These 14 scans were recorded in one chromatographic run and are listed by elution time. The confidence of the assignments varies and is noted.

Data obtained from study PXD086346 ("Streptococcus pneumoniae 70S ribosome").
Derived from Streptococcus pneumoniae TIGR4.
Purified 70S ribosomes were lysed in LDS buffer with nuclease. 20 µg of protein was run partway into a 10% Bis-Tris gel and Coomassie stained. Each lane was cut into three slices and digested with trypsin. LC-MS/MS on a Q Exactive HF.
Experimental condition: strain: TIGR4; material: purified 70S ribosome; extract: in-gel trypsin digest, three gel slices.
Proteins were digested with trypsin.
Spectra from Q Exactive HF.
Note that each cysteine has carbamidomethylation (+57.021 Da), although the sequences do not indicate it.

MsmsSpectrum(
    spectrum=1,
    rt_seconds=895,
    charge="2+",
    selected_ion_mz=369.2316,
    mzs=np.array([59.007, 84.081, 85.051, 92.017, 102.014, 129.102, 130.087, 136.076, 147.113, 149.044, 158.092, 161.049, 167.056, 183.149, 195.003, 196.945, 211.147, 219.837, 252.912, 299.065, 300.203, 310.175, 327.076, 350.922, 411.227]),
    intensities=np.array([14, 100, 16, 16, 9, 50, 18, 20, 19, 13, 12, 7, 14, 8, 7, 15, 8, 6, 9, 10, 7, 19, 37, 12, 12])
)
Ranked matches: none found

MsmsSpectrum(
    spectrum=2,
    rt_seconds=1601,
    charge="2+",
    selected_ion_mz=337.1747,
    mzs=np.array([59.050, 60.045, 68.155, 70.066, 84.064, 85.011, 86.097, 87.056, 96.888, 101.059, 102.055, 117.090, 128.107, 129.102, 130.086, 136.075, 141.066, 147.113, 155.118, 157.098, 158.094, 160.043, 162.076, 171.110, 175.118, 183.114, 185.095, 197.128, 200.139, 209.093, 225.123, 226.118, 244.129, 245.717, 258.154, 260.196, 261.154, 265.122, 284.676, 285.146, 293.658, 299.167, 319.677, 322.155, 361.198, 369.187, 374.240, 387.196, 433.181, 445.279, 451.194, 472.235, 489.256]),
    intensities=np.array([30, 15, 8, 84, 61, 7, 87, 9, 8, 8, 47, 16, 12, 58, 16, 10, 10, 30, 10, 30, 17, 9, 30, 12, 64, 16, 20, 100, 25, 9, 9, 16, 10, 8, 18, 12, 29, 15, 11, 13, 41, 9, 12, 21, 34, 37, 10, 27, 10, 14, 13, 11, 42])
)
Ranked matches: no confident match

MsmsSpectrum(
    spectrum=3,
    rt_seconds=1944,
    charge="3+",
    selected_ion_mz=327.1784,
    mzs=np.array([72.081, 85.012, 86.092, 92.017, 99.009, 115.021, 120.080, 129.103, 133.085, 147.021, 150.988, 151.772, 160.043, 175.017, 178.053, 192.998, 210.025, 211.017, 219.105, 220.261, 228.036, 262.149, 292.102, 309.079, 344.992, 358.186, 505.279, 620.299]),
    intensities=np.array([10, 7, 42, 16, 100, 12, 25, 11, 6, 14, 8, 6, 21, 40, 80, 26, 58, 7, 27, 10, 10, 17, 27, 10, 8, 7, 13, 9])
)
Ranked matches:
- IVFDKDSR 0.90
Peaks accounted for:
262.15: y_2+
505.28: y_4+
620.30: y_5+
72.08: imm(V)
120.08: imm(F)

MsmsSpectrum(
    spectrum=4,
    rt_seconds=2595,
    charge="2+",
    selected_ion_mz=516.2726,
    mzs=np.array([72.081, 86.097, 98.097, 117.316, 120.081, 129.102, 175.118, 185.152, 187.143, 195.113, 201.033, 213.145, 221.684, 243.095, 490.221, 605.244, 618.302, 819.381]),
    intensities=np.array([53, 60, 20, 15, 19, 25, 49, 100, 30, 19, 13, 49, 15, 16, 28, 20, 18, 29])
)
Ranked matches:
- LVTLDGEER 0.80
Peaks accounted for:
175.12: y_1+
490.22: y_4+
605.24: y_5+
819.38: y_7+
72.08: imm(V)
86.10: imm(L/I)

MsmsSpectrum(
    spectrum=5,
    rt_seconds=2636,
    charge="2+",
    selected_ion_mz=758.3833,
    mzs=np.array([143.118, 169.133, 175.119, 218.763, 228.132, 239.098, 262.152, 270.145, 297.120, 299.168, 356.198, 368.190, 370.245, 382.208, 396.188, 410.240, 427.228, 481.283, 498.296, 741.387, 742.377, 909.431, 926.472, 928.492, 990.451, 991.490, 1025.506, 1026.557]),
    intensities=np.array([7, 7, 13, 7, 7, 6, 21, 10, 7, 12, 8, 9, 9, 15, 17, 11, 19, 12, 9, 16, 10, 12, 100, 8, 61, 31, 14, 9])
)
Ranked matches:
- GGIQAVPVGQM[Oxidation]EASR 0.90
Peaks accounted for:
175.12: y_1+
262.15: y_2+
990.45: y_9+
228.13: b_3+
356.20: b_4+
427.23: b_5+
926.47: y_9-CH4SO+
382.21: int. PVGQ

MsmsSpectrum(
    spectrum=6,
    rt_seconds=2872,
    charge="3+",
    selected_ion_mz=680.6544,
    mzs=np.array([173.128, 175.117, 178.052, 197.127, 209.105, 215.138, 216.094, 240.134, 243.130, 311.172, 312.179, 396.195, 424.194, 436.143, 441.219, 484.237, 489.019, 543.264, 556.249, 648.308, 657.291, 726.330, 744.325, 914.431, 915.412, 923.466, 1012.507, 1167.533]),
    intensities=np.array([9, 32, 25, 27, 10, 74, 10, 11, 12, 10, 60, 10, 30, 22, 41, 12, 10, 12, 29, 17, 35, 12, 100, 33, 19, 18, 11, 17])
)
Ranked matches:
- ELSQAHFQANGLSTDEHR 0.90
Peaks accounted for:
175.12: y_1+
312.18: y_2+
441.22: y_3+
556.25: y_4+
657.29: y_5+
744.33: y_6+
914.43: y_8+
243.13: b_2+
424.19: y_3-NH3+
726.33: y_6-H2O+
648.31: b_6-H2O+
215.14: a_2+
209.11: int. AH

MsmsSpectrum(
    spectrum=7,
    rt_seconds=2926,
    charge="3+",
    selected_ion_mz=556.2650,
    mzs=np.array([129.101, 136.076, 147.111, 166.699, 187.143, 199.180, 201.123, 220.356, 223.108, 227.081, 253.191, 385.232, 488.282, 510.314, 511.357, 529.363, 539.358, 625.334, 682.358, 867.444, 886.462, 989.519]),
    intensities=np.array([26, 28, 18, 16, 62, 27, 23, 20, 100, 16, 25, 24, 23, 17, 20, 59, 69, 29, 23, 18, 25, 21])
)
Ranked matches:
- SYPSTGSTGFGHEIAR 0.90
Peaks accounted for:
488.28: y_4+
625.33: y_5+
682.36: y_6+
886.46: y_8+
223.11: a_2+
136.08: imm(Y)

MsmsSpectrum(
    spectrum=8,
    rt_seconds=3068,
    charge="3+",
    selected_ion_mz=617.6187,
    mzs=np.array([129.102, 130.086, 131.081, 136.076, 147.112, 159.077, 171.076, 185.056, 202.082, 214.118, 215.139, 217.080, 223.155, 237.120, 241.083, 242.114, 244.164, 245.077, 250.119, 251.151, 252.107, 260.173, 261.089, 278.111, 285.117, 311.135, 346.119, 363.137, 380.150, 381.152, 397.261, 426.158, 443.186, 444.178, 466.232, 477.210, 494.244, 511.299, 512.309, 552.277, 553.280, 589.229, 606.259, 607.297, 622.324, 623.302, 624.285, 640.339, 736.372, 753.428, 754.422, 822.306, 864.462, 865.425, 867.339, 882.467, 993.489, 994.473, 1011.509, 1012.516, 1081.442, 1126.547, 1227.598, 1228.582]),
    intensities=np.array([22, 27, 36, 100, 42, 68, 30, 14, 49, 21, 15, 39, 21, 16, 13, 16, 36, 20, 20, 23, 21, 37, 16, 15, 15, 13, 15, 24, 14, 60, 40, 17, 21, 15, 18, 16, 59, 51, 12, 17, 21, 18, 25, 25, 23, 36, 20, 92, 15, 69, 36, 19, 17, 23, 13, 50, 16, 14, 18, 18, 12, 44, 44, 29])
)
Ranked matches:
- TGTSNYTDEEIENHIK 0.99
Peaks accounted for:
147.11: y_1+
397.26: y_3+
511.30: y_4+
640.34: y_5+
753.43: y_6+
882.47: y_7+
1011.51: y_8+
1126.55: y_9+
1227.60: y_10+
159.08: b_2+
129.10: y_1-H2O+
130.09: y_1-NH3+
622.32: y_5-H2O+
623.30: y_5-NH3+
864.46: y_7-H2O+
865.43: y_7-NH3+
993.49: y_8-H2O+
994.47: y_8-NH3+
242.11: b_3-H2O+
443.19: b_5-H2O+
444.18: b_5-NH3+
606.26: b_6-H2O+
131.08: a_2+
202.08: int. SN
223.16: int. HI-CO
245.08: int. DE
251.15: int. HI
381.15: int. ENH
136.08: imm(Y)
1012.52: y_8+ iso1

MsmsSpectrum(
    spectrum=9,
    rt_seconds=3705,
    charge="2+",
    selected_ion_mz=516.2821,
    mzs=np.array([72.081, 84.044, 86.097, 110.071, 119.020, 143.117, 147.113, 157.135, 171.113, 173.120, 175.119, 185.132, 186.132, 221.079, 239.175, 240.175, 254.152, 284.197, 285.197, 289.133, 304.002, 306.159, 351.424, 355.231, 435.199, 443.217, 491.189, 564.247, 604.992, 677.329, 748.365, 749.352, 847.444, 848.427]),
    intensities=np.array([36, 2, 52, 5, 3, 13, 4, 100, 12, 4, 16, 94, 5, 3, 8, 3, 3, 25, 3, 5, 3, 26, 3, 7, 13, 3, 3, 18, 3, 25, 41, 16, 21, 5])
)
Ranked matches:
- ALVALEEMR 0.99
Peaks accounted for:
175.12: y_1+
306.16: y_2+
435.20: y_3+
564.25: y_4+
677.33: y_5+
748.37: y_6+
847.44: y_7+
185.13: b_2+
284.20: b_3+
355.23: b_4+
289.13: y_2-NH3+
157.14: a_2+
143.12: int. VA-CO
171.11: int. VA
443.22: int. ALEE
72.08: imm(V)
84.04: imm(E-H2O)
86.10: imm(L/I)

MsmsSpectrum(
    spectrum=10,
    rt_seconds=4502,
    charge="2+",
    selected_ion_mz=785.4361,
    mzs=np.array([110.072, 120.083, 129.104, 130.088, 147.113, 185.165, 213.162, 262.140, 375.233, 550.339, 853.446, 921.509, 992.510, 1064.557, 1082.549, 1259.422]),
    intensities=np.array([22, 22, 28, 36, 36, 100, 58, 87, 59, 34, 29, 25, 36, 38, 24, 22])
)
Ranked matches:
- IVLDHAFGQTILDK 0.90
Peaks accounted for:
147.11: y_1+
262.14: y_2+
921.51: y_8+
213.16: b_2+
853.45: b_8+
1082.55: b_10+
129.10: y_1-H2O+
130.09: y_1-NH3+
1064.56: b_10-H2O+
185.17: a_2+
110.07: imm(H)
120.08: imm(F)

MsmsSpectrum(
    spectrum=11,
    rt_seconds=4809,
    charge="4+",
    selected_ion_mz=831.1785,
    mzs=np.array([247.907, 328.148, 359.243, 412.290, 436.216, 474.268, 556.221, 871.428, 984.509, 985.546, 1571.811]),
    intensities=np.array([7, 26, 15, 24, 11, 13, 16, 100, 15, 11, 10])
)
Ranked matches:
- KLGIPVVAM[Oxidation]VDTNTDPDDIDVIIPANDDAIR 0.60
Peaks accounted for:
359.24: y_3+
474.27: y_4+
871.43: y_8+
436.22: y_8++
984.51: y_9+
412.29: b_4+
556.22: int. PDDID

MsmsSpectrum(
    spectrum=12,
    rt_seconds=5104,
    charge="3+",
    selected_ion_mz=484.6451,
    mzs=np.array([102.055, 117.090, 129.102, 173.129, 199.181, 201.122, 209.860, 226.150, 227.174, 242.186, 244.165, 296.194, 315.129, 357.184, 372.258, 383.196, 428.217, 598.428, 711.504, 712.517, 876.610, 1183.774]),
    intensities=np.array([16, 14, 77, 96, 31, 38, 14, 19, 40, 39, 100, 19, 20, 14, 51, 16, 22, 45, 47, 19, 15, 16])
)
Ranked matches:
- LSLANEILLIKPK 0.90
Peaks accounted for:
244.17: y_2+
372.26: y_3+
598.43: y_5+
711.50: y_6+
201.12: b_2+
129.10: y_1-H2O+
296.19: b_3-H2O+
173.13: a_2+
199.18: int. IL-CO
227.17: int. IL
242.19: int. IK
315.13: int. ANE
102.06: imm(E)

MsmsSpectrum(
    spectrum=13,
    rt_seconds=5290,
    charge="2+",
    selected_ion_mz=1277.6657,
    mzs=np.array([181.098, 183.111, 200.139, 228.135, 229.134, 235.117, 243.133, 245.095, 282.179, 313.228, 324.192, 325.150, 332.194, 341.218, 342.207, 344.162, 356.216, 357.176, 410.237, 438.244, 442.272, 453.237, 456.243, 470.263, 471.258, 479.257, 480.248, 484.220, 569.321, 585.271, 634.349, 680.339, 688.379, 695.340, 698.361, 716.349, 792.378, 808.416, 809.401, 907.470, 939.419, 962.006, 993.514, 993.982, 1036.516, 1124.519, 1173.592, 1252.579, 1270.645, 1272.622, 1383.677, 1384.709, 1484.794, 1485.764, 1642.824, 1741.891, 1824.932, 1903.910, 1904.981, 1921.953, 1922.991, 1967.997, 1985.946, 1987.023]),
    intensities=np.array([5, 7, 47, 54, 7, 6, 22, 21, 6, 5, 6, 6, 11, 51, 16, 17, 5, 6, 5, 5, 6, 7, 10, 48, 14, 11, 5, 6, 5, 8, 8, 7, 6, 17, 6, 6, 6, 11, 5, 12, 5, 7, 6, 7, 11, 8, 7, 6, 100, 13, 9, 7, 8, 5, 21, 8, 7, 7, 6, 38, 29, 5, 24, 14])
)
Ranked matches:
- NLIEVPM[Oxidation]VGTTIPHEVLSEFGGAK 0.99
Peaks accounted for:
332.19: y_4+
479.26: y_5+
695.34: y_7+
808.42: y_8+
1036.52: y_10+
1173.59: y_11+
1270.65: y_12+
1484.79: y_14+
1642.82: y_16+
1741.89: y_17+
993.51: y_19++
228.14: b_2+
341.22: b_3+
470.26: b_4+
569.32: b_5+
1968.00: y_19-H2O+
324.19: b_3-NH3+
453.24: b_4-NH3+
200.14: a_2+
313.23: a_3+
243.13: int. IE
245.10: int. PM[Oxidation]
344.16: int. VPM[Oxidation]
356.22: int. LIE

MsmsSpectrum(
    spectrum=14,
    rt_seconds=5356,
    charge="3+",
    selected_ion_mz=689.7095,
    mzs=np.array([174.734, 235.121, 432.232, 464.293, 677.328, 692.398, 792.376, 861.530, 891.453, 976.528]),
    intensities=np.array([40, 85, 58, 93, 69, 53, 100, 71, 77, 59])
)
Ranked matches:
- LTPHVDEVVTDGLGGIFGIK 0.90
Peaks accounted for:
464.29: y_4+
861.53: y_9+
976.53: y_10+
792.38: b_7+
891.45: b_8+